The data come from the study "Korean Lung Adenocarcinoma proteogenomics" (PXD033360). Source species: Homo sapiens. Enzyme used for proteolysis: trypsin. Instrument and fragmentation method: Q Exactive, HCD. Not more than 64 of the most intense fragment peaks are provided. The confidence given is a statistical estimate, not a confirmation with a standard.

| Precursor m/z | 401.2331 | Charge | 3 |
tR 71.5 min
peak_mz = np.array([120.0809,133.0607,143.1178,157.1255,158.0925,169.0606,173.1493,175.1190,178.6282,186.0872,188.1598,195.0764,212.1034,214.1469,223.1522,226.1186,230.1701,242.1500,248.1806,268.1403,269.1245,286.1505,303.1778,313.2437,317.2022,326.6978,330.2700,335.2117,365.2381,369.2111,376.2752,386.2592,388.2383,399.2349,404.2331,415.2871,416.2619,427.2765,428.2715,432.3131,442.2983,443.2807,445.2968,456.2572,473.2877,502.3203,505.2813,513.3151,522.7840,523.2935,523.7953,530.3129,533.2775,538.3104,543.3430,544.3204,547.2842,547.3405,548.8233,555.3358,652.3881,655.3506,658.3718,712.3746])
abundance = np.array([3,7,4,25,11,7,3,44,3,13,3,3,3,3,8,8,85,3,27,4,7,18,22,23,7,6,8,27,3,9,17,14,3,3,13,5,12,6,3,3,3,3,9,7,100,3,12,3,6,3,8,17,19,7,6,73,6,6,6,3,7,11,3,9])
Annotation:
y1: 175.1190
y2: 303.1778
y3: 416.2619
y5: 544.3204
b2: 473.2877
b3: 530.3129
b4: 658.3718
y1-NH3: 158.0925
y2-NH3: 286.1505
y3-NH3: 399.2349
y6-NH3: 655.3506
b8-H2O++: 505.2813
a2: 445.2968
a3: 502.3203
internal GQ: 186.0872
internal LQ: 242.1500
internal K(tmt)G: 415.2871
internal K(tmt)GQ: 543.3430
whole tag: 230.1701
Sequences that fit: {"DK(tmt)GQAGLQR": "secure"}
Theoretical neutral mass: 1200.6778 Da; Error: -0.3 ppm; Share of listed intensity explained: 56%; Measured neutral mass: 1200.677 Da